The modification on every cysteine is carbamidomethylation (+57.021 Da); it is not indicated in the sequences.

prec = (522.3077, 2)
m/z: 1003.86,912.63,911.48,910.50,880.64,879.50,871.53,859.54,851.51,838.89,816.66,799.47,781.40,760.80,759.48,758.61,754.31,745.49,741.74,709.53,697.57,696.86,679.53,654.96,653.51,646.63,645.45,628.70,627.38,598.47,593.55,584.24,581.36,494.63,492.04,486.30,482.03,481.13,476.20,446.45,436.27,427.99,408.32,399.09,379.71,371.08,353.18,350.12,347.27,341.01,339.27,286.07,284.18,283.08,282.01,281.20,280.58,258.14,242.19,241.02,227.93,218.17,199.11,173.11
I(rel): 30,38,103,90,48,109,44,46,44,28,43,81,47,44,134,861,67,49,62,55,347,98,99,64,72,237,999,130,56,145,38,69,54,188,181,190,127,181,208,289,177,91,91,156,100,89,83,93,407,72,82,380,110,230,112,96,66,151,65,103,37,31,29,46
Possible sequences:
1. N(deam)GIIQAVTVK, probability 0.95
PTMs: deamidation on N1
Monoisotopic mass: 1042.6023 Da
Precursor mass error: -1.4 ppm
Cleavages seen: 5 of 9
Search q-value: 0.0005
Protein match: Uncharacterized protein YceH (yceH, O34833)
Position in protein: 260-269
Protein's organism: Bacillus subtilis
Precursor neutral mass: 1042.601 Da
Order taken from the database: N1-G2, Q5-A6, T8-K10
Fragment annotation:
m/z 347.27: y3
m/z 446.45: y4
m/z 645.45: y6
m/z 758.61: y7
m/z 871.53: y8
m/z 436.27: y8^2+
m/z 173.11: b2
m/z 286.07: b3
m/z 399.09: b4
m/z 598.47: b6
m/z 697.57: b7
m/z 627.38: y6-18
m/z 581.36: b6-17
m/z 679.53: b7-18
m/z 781.40: b8-17
m/z 879.50: b9-18
m/z 258.14: a3
m/z 646.63: y6 iso1
m/z 759.48: y7 iso1

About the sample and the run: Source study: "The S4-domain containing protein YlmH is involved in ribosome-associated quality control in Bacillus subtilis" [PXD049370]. Material from Bacillus subtilis subsp. subtilis str. 168 was analysed. Sample conditions: strain: 168; material: cells; medium: LB; extract: anti-FLAG affinity pull-down, in-gel tryptic digest. enzyme=trypsin. Run on Q Exactive Plus. Fragment m/z values are accurate only to about 0.5.